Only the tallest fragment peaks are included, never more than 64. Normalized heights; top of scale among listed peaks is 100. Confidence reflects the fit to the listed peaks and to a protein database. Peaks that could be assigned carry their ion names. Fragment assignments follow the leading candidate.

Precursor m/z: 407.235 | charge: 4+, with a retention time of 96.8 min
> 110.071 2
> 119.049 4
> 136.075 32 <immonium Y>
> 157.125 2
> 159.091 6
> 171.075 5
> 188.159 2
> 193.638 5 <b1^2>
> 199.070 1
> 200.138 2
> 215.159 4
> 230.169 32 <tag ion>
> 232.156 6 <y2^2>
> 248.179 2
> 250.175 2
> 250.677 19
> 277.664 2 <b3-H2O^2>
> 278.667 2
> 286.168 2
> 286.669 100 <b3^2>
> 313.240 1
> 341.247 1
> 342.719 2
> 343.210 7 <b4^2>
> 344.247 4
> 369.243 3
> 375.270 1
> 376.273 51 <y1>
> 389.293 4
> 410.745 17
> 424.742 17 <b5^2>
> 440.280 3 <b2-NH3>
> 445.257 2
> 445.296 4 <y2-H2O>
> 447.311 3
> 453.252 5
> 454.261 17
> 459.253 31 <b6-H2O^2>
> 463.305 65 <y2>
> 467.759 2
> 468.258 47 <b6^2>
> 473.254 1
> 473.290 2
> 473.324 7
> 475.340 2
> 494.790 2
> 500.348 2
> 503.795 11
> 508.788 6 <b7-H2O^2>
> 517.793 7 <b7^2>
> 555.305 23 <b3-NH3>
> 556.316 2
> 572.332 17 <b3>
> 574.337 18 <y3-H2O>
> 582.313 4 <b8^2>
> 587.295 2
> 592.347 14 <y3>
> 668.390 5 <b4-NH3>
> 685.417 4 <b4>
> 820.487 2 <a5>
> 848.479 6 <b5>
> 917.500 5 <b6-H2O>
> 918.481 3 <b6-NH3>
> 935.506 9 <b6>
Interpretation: [TMT6plex]-RADLYSVESK[TMT6plex]
Chance of being right: 0.99
Close rivals: none in contention
PTMs: a TMT 6/10/11-plex tag on the N-terminus and a TMT 6/10/11-plex tag on K10 | Calculated mass: 1624.9190 Da | Matched intensity: 78% | Backbone bonds with an ion: 8 of 9 | Protein match: Omega-amidase NIT2 (Nit2, Q497B0) | Protein positions: 265-274 | Protein's organism: Rattus norvegicus | Order taken from the database: A2-D3

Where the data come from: Species listed for the study: Mus musculus and Rattus norvegicus. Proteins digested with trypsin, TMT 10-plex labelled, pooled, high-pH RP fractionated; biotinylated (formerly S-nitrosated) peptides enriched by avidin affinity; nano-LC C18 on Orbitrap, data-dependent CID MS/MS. Cleaved with trypsin. For these measurements the instrument was Q Exactive HF.